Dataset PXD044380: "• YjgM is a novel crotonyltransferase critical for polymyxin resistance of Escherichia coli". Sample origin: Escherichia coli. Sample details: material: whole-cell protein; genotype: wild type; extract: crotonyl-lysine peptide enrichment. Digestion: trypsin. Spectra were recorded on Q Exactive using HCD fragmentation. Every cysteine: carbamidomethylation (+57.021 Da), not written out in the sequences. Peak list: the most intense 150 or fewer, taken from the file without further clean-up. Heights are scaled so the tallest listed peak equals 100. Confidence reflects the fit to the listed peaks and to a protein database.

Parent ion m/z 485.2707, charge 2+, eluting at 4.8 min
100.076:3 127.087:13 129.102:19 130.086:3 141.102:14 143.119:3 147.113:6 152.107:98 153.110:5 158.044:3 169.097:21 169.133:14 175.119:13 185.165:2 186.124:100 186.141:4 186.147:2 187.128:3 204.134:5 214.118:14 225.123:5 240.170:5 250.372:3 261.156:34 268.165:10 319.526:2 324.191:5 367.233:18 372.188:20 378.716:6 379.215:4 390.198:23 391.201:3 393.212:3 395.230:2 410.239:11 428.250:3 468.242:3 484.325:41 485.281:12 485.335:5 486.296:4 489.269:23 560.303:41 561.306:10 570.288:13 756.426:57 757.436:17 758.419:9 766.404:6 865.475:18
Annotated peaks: 147.113 y1+; 204.134 y2+; 261.156 y3+; 390.198 y4+; 489.269 y5+; 560.303 y6+; 756.426 y7+; 378.716 y7++; 428.250 y8++; 214.118 b2+; 410.239 b3+; 766.404 b7+; 129.102 y1-H2O+; 130.086 y1-NH3+; 372.188 y4-H2O+; 393.212 b3-NH3+; 186.124 a2+; 240.170 K[Crotonyl]A-CO internal; 268.165 K[Crotonyl]A internal; 367.233 VK[Crotonyl]A internal; 187.128 a2+ isotope; 379.215 y7++ isotope; 391.201 y4+ isotope; 561.306 y6+ isotope; 757.436 y7+ isotope
Best hit: NVK[Crotonyl]AVEGGK
Est. probability: 0.99
Could also be: none in contention
PTMs: crotonylation on K3
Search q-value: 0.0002
Protein: 2,3-bisphosphoglycerate-independent phosphoglycerate mutase (gpmI, P37689)
Position in protein: 477-485
Neutral mass: 968.527 Da
Residues whose order the peaks leave open: none